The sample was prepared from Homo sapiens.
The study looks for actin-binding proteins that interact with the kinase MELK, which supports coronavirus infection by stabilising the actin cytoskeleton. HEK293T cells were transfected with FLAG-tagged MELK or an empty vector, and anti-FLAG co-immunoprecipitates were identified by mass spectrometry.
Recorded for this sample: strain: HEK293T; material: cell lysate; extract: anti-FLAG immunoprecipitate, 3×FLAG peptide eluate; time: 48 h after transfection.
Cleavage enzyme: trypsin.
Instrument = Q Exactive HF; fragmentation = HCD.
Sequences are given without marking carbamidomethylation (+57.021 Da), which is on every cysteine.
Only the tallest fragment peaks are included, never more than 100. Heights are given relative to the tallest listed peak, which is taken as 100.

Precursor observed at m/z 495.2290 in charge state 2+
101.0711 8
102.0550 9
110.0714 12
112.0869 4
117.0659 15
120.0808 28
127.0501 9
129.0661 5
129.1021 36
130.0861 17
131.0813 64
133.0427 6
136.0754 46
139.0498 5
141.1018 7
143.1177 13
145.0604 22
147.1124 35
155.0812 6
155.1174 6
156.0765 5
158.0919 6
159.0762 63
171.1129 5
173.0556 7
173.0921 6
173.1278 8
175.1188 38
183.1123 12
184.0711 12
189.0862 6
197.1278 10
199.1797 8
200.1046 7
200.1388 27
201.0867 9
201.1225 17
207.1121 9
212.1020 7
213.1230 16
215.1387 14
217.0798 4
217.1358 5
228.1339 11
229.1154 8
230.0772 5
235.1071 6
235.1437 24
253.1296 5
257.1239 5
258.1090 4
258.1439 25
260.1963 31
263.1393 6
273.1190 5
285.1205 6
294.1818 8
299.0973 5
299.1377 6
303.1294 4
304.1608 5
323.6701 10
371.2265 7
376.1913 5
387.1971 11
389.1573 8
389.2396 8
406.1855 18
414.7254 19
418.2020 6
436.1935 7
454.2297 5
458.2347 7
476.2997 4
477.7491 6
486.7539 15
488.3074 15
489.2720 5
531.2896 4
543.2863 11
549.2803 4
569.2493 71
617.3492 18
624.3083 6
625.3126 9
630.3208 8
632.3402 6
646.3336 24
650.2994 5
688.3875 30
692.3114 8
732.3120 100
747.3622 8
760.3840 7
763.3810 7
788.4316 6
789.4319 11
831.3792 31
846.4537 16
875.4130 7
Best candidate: DGGNPLCTR 0.90
PTMs: only the fixed ones
Cleavages seen: 6 of 8
Protein: Vacuolar protein sorting-associated protein 11 homolog (VPS11, Q9H270)
Protein positions: 122-130
Assignments:
112.0869 imm R-NH3
133.0427 imm C(cam)
145.0604 a2+
158.0919 y1-NH3+
173.0556 b2+
175.1188 y1+
230.0772 b3+
323.6701 y5++
436.1935 y3+
549.2803 y4+
646.3336 y5+